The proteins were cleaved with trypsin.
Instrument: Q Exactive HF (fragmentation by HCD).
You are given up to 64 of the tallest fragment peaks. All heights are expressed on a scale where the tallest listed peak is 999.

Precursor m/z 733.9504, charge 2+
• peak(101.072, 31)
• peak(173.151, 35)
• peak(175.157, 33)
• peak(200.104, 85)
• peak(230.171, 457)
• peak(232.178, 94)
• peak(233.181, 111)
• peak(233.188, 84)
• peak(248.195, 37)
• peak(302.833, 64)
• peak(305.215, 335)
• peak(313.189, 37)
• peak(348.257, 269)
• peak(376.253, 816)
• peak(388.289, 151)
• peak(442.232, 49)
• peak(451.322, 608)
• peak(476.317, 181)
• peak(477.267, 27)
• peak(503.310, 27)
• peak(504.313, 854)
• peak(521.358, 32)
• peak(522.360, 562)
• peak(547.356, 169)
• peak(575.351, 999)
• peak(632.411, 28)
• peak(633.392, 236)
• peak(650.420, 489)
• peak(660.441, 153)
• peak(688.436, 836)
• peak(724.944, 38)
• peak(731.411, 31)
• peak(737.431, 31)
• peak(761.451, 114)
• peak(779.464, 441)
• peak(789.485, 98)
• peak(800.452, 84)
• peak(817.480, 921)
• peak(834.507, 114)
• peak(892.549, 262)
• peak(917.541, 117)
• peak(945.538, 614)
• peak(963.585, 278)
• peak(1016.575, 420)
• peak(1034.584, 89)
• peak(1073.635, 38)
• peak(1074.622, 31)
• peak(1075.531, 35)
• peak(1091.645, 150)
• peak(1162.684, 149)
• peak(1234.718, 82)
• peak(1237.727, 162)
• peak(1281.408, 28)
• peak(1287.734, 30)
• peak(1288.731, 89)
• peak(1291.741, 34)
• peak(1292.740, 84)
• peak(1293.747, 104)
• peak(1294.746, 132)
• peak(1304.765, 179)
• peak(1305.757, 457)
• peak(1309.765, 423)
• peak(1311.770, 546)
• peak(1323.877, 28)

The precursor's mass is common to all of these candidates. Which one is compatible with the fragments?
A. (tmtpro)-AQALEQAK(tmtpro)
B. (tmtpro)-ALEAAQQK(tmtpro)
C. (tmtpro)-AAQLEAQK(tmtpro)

Candidate A: (tmtpro)-AQALEQAK(tmtpro).

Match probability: 99%
Peak identities: y1 = 451.322, y2 = 522.360, y3 = 650.420, y4 = 779.464, y5 = 892.549, y6 = 963.585, y7 = 1091.645, b1 = 376.253, b2 = 504.313, b3 = 575.351, b4 = 688.436, b5 = 817.480, b6 = 945.538, b7 = 1016.575, y3-H2O = 632.411, y3-NH3 = 633.392, y4-H2O = 761.451, y7-H2O = 1073.635, y7-NH3 = 1074.622, b5-NH3 = 800.452, a1 = 348.257, a2 = 476.317, a3 = 547.356, a4 = 660.441, a5 = 789.485, a6 = 917.541, parent-H2O(2+) = 724.944, internal QA = 200.104, internal QAL = 313.189, internal QALE = 442.232, imm. Q = 101.072, cleaved tag = 305.215